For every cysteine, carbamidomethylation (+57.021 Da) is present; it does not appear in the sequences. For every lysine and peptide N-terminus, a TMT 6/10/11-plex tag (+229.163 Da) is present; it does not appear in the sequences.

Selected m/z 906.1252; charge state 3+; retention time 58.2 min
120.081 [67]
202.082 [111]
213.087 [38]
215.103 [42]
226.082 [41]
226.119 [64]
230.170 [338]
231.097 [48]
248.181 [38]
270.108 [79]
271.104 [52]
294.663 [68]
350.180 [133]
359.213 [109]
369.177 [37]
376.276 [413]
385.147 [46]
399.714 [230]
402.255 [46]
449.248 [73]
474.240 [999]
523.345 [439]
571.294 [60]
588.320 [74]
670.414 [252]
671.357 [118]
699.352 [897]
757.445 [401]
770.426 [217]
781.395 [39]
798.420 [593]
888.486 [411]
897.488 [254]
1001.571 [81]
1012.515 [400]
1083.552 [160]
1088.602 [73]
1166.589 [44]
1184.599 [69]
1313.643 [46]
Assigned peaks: y1 +K at 376.28, y2 +F at 523.35, y3 +F at 670.41, y4 +S at 757.45, y5 +M at 888.49, y6 +I at 1001.57, y7 +S at 1088.60, b1 +E at 359.21, b2 +D at 474.24, b3 +P at 571.29, b4 +Q at 699.35, b5 +V at 798.42, b6 +V at 897.49, b7 +D at 1012.52, b8 +A at 1083.55, b9 +T at 1184.60, b10 +E at 1313.64, b5-NH3 at 781.40, b9-H2O at 1166.59, a4 at 671.36, a5 at 770.43, internal-NS at 202.08, internal-DP at 213.09, internal-VD at 215.10, internal-PQ at 226.12, internal-TE at 231.10, immonium F at 120.08, whole tag at 230.17
Possible sequences:
  EDPQVVDATENSNSIMSFFK [99%]
Mods: only the fixed ones | Molecular formula: C113[13C]8H188N26[15N]2O40S | Error: +2.6 ppm | Matched intensity: 88% | Cleavages seen: 17 of 19 | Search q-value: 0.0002 | Source protein: Breast carcinoma-amplified sequence 1 homolog (Bcas1, Q3ZB98) | Precursor neutral mass: 2715.354 Da | Order not shown by the fragments: N11-N13

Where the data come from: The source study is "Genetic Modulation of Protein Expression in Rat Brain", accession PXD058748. The biological source of the sample is Rattus norvegicus. Sample details: material: whole brain. Proteins were digested with trypsin. Note that the data were acquired on Orbitrap Fusion with HCD fragmentation.